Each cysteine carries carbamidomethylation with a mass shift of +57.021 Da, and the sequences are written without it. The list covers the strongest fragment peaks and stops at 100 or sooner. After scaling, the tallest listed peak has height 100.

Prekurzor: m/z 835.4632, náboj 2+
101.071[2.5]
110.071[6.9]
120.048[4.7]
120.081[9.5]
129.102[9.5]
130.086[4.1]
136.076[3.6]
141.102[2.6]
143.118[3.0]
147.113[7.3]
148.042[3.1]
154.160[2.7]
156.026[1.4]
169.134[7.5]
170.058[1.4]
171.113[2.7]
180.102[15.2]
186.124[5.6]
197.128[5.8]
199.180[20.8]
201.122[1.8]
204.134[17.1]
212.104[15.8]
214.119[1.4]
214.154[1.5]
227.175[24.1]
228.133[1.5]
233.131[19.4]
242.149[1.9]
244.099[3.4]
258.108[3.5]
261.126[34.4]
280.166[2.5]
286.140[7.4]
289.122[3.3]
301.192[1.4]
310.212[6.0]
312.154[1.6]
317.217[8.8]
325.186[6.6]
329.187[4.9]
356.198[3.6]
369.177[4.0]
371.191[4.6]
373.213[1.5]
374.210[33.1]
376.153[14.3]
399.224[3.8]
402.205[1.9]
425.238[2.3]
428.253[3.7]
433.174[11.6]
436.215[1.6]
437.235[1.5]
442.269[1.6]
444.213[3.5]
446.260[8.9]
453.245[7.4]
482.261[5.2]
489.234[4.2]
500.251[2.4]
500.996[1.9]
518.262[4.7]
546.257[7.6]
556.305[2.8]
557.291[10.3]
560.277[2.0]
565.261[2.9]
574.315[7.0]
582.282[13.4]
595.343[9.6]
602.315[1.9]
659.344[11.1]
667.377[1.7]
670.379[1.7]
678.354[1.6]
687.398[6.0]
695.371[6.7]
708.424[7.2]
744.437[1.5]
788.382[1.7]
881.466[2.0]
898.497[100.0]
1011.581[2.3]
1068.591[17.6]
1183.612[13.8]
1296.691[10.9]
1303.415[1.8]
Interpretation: ILM(+15.99)LDGLPNLQELGK (99%)
Modified residues: oxidation on M3
Chemical formula: C74H128N18O23S
Calculated mass: 1668.9120 Da
Explained intensity: 79%
Stretches of unproven order: P8-N9
Peak identities:
101.071  immonium Q
129.102  y1-H2O
130.086  y1-NH3
143.118  internal GL-CO
147.113  y1
171.113  internal GL
186.124  y2-H2O
199.180  a2
204.134  y2
212.104  internal PN
214.154  internal LQ-CO
227.175  b2
228.133  internal NL
233.131  internal LM(+15.99)-CO
242.149  internal LQ
258.108  internal QE
261.126  internal LM(+15.99)
286.140  internal LDG
310.212  b3-CH4SO
317.217  y3
325.186  internal LPN
356.198  b3-H2O
371.191  internal LQE
374.210  b3
376.153  internal M(+15.99)LD
399.224  internal LDGL
428.253  y4-H2O
433.174  internal M(+15.99)LDG
446.260  y4
453.245  internal PNLQ
489.234  internal LM(+15.99)LD
556.305  y5-H2O
557.291  y5-NH3
574.315  y5
582.282  internal PNLQE
595.343  b6-CH4SO
602.315  b5
659.344  b6
670.379  y6-NH3
687.398  y6
695.371  internal PNLQEL
708.424  b7-CH4SO
881.466  y8-NH3
898.497  y8
1011.581  y9
1068.591  y10
1183.612  y11
1296.691  y12

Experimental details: For digestion, trypsin was used. These spectra were measured on Q Exactive. The peak lists were processed by MaxQuant, which moves fragments of known charge to their 1+ m/z.